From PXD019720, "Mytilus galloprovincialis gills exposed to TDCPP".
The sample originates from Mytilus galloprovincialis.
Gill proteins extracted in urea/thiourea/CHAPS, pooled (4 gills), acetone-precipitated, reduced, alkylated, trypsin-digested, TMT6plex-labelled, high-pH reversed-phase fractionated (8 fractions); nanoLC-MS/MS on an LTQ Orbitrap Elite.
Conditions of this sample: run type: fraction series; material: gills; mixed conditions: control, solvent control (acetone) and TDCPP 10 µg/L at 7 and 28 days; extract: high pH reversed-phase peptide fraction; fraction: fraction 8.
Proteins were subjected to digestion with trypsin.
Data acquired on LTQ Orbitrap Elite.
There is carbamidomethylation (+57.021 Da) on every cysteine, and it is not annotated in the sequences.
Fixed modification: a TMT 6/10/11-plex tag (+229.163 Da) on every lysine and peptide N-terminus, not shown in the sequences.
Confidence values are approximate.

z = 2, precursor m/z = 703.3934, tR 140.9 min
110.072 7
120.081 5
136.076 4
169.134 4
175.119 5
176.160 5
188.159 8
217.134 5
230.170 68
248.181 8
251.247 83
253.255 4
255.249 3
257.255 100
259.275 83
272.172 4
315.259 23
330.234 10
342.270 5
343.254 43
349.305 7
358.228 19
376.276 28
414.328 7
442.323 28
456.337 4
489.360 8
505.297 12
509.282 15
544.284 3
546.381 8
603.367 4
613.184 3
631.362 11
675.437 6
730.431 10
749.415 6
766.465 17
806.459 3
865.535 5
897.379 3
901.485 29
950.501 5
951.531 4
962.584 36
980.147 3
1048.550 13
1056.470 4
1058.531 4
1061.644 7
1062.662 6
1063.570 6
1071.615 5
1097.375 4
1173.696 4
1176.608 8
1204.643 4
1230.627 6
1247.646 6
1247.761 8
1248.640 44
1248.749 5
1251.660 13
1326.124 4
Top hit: QFPFLSGGAPR
Certainty: very likely, 90%
Modifications: only the fixed ones | Explained intensity: 20% | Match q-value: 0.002 | Source protein: Syntaxin-binding protein 1 (MGAL_10B014175, A0A8B6GDM0) | Precursor neutral mass: 1404.772 Da | Order not shown by the fragments: P3-F4, S6-G8
Annotated peaks: 120.081 -> immonium F | 175.119 -> y1 | 230.170 -> cleaved tag | 272.172 -> y2 | 330.234 -> a1 | 358.228 -> b1 | 505.297 -> b2 | 544.284 -> y6 | 749.415 -> b4 | 901.485 -> y9 | 1048.550 -> y10 | 1063.570 -> b8